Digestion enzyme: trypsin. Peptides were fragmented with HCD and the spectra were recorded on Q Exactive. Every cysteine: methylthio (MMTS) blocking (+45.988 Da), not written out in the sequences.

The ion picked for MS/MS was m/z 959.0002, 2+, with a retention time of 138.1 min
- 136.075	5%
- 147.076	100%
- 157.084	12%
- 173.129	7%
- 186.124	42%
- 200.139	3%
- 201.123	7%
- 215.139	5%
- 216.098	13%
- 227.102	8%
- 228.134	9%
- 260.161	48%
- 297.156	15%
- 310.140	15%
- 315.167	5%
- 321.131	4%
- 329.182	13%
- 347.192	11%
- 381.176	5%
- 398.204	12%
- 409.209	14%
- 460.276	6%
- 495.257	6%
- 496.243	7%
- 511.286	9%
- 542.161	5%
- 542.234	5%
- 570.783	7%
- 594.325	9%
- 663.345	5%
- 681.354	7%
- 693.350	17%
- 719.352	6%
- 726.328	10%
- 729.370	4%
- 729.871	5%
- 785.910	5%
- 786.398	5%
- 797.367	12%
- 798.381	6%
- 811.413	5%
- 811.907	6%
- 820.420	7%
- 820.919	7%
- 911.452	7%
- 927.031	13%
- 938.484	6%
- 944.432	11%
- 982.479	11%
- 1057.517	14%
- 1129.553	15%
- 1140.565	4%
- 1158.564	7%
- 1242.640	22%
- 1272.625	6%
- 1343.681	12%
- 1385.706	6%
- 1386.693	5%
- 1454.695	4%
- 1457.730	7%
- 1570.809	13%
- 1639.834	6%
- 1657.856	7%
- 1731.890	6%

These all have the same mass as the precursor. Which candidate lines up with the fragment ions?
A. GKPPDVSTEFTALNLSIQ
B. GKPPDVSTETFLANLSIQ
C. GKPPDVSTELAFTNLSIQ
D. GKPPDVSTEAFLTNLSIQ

D
The b and y ions that match come to 16 for A, 17 for B, 17 for C and 19 for D.

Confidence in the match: confident
Peak labels:
147.076,y1+
260.161,y2+
186.124,b2+
1242.640,b12+
1129.553,b11+
310.140,PPD internal
297.156,NLS-H2O internal
409.209,PPDV internal
329.182,y3-H2O+
216.098,TN internal
1570.809,b15+
1343.681,b13+
347.192,y3+
982.479,b10+
594.325,b6+
228.134,NL internal
1657.856,b16+
1457.730,b14+
820.919,b16-NH3++
911.452,b9+
681.354,b7+
201.123,LS internal
173.129,LS-CO internal
496.243,PPDVS internal
820.420,b16-H2O++
495.257,b5+
1731.890,y16+
1639.834,b16-H2O+
460.276,y4+
785.910,b15++
315.167,NLS internal
729.871,b14++ isotope
663.345,b7-H2O+
215.139,LT internal
729.370,b14++
200.139,NL-CO internal